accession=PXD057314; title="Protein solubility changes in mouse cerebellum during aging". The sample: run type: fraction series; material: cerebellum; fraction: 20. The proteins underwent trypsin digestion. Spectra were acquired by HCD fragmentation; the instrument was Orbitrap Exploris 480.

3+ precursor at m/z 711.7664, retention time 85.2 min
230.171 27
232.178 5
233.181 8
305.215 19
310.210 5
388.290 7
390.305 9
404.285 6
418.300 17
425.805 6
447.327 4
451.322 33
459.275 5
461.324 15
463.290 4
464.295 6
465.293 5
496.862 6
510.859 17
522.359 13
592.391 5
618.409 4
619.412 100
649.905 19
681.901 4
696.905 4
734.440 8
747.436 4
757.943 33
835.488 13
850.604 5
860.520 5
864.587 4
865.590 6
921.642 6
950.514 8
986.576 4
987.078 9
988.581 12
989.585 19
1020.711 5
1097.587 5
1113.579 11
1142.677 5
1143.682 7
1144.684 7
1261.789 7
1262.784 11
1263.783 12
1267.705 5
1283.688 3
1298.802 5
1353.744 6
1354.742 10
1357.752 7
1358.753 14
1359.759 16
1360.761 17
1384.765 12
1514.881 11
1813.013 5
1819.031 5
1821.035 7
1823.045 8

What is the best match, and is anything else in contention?
[+304.2071]-IK[+304.2071]AVYDTDPAK[+304.2071], 99%

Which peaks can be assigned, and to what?
intact tag 305.215
y3++ 310.210
a1 390.305
b1 418.300
b2++ 425.805
y1 451.322
b3++ 461.324
b4++ 510.859
y2 522.359
b5++ 592.391
y3 619.412
b6++ 649.905
y4 734.440
b8++ 757.943
y5 835.488
b2 850.604
b3 921.642
y6 950.514
b4 1020.711
y7 1113.579
y9 1283.688
b6 1298.802
b8 1514.881

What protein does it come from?
Glycolipid transfer protein (Gltp, Q9JL62), residues 56 to 66.

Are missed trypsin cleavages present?
Cleavage did not occur after K2; the total is 1.

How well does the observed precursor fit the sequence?
Calculated m/z 711.7627 implies an error of +5.2 ppm.